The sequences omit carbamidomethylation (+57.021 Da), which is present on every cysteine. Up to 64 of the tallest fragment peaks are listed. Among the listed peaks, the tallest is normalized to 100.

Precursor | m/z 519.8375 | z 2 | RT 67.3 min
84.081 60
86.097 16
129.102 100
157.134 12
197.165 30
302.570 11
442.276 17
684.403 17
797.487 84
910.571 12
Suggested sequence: KILELPGLR (prob. 0.99)
Modifications: none
Error: +0.7 ppm
Bonds covered: 4 of 8
Observed mass: 1037.660 Da
Residues the ladder does not order: E4-L5, P6-R9
Marked peaks: Imm-K-NH3 = 84.081, Imm-L/I = 86.097, y4+ = 442.276, y6+ = 684.403, y7+ = 797.487, y8+ = 910.571

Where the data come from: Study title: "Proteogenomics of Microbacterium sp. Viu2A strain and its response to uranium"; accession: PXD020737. Material from Microbacterium sp. was analysed. Sample conditions: strain: Viu2A. Digest: trypsin. Mass spectrometer used: Q Exactive HF.